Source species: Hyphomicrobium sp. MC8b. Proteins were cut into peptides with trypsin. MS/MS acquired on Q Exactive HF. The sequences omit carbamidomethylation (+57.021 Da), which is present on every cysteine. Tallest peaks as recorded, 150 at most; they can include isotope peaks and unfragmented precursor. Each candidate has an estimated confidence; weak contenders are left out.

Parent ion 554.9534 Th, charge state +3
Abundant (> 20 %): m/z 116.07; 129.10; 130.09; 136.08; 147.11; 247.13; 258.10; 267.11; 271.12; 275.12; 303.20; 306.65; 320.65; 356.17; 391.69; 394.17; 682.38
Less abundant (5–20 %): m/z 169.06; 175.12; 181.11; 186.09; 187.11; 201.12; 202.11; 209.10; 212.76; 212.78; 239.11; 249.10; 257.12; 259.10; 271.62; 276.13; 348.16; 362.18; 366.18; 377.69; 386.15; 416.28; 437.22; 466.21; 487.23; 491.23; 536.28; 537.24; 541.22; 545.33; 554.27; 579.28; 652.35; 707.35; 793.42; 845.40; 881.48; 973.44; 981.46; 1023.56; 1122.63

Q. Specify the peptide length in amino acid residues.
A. It has 15 residues.

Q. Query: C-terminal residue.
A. The residue is lysine (K).

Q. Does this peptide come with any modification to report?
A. Nope.

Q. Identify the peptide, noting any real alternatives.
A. HHHEVAAAQHELGVK [0.99]

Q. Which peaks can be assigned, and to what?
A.
* 129.10 = y1-H2O
* 130.09 = y1-NH3
* 147.11 = y1
* 239.11 = internal HE-CO
* 247.13 = a2
* 249.10 = internal HE-H2O
* 267.11 = internal HE
* 271.12 = b4++
* 271.62 = b4++ M+1
* 275.12 = b2
* 276.13 = b2 M+1
* 303.20 = y3
* 320.65 = b5++
* 348.16 = internal HEV-H2O
* 356.17 = b6++
* 366.18 = internal HEV
* 391.69 = b7++
* 394.17 = b3-H2O
* 416.28 = y4
* 491.23 = b9++
* 541.22 = b4
* 545.33 = y5
* 682.38 = y6
* 793.42 = y7-NH3
* 881.48 = y8
* 981.46 = b9
* 1023.56 = y10
* 1122.63 = y11

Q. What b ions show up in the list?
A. b2, b4, b5, b6, b7 and b9.

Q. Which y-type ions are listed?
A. y1, y3, y4, y5, y6, y8, y10 and y11.

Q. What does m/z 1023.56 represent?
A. Identity of m/z 1023.56: y10 - the last 10 residues (AAAQHELGVK), charge 1+.

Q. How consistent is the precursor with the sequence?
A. The calculated value is m/z 554.9535, and the resulting error is -0.2 ppm.